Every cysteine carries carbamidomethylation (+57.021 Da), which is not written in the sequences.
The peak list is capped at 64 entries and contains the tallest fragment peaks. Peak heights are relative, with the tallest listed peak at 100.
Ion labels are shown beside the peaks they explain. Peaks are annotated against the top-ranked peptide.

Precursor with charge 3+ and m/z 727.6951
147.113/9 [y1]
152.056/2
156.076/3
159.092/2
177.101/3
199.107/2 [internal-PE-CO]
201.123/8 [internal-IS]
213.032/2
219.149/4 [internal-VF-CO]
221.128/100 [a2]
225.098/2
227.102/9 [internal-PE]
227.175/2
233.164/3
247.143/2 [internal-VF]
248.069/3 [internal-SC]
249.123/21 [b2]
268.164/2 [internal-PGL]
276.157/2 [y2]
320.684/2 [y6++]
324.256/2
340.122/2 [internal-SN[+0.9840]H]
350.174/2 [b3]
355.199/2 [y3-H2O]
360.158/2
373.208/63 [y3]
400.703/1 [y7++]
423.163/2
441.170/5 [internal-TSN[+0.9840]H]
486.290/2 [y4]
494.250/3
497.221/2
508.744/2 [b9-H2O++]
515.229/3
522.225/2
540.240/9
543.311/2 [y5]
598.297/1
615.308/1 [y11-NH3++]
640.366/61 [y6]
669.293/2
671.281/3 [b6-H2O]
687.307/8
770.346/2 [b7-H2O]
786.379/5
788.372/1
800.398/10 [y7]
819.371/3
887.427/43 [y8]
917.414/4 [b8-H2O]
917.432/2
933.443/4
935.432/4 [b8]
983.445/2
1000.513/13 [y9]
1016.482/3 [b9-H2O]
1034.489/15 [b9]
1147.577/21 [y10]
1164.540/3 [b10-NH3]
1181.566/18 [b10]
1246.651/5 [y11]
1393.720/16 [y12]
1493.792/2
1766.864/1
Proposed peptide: TFTSN[+0.9840]HVFVFISCPGLPEK, probability 0.90
Mods: deamidation on N5 | Share of listed intensity explained: 87% | Cleavages seen: 14 of 18 | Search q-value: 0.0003 | Protein match: Acetyl-CoA carboxylase (pod-2, H2L0M0) | Residues: 1344-1362 | Organism: Caenorhabditis elegans | Measured neutral mass: 2180.063 Da | Order not fixed by the main ion series: T1-F2, S4-V7

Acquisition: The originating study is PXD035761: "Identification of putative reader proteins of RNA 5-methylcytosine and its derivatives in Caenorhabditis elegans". The biological source of the sample is Caenorhabditis elegans. Sample conditions: material: whole worm lysate, RNA bait pulldown; time: gravid adult; medium: NGM plates with E. coli HB101. The digest was prepared with trypsin. Note that the instrument was Q Exactive. Processing: isotope clusters collapsed and converted to charge 1; other peaks left as measured.